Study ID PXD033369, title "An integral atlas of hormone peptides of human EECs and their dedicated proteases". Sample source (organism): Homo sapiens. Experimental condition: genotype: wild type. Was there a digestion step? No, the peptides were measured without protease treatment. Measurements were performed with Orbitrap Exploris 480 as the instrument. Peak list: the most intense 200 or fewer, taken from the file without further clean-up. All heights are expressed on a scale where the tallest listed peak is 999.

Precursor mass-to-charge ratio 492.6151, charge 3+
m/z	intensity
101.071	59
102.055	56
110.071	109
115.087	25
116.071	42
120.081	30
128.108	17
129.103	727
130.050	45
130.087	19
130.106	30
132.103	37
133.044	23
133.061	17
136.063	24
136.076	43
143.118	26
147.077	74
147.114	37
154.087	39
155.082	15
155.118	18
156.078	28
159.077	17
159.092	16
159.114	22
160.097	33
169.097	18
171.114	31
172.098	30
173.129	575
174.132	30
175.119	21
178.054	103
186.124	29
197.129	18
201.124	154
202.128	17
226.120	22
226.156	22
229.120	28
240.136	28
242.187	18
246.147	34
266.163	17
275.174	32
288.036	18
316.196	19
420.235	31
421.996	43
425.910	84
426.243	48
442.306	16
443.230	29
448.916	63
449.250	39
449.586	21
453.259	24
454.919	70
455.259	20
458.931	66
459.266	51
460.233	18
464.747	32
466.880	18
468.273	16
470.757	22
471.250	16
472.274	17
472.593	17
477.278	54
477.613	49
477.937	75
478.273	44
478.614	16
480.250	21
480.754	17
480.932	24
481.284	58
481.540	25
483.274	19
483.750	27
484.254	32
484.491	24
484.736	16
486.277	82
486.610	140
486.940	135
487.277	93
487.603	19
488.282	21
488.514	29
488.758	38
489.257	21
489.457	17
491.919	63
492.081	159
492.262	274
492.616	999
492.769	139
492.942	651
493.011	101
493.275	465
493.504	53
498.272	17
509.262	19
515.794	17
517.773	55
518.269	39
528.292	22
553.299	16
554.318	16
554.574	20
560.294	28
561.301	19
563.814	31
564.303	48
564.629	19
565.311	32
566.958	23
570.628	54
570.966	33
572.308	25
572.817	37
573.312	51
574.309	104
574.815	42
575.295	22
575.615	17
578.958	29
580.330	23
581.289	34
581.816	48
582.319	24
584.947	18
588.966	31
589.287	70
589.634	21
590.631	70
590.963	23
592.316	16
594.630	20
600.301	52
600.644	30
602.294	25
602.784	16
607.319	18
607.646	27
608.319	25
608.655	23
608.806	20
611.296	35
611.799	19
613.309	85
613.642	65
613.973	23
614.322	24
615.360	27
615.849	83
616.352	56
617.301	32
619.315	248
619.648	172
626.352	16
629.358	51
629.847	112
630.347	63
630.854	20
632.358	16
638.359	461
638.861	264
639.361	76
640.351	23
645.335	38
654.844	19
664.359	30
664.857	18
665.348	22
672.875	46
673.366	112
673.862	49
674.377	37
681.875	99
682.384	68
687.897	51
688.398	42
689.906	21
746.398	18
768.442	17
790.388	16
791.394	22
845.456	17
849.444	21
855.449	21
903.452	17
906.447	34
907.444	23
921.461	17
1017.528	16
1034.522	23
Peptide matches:
#1 TVKIKC[+57.0215]DKEKNL (0.99)
Mass error: +3.9 ppm
Neutral mass: 1474.823 Da
Order taken from the database: K8-K10
Ions assigned: 102.055 = Imm-E | 132.103 = y1+ | 133.044 = Imm-C(cam) | 173.129 = a2+ | 174.132 = a2+ 13C | 201.124 = b2+ | 202.128 = b2+ 13C | 229.120 = y2-NH3+ | 246.147 = y2+ | 316.196 = y5++ | 425.910 = y10+++ | 426.243 = y10+++ 13C | 442.306 = b4+ | 458.931 = y11+++ | 459.266 = y11+++ 13C | 486.610 = p-H2O+++ | 486.940 = p-H2O+++ 13C | 487.277 = p-H2O+++ 13C2 | 492.616 = p+++ | 509.262 = y8-NH3++ | 517.773 = y8++ | 574.309 = y9++ | 574.815 = y9++ 13C | 615.849 = b10++ | 616.352 = b10++ 13C | 629.358 = y10-H2O++ | 629.847 = y10-NH3++ | 630.347 = y10-NH3++ 13C | 630.854 = y10-NH3++ 13C2 | 638.359 = y10++ | 638.861 = y10++ 13C | 639.361 = y10++ 13C2 | 664.359 = b11-NH3++ | 664.857 = b11-NH3++ 13C | 672.875 = b11++ | 687.897 = y11++ | 688.398 = y11++ 13C | 746.398 = y6+ | 845.456 = b7+ | 906.447 = y7+ | 907.444 = y7+ 13C | 1017.528 = y8-NH3+ | 1034.522 = y8+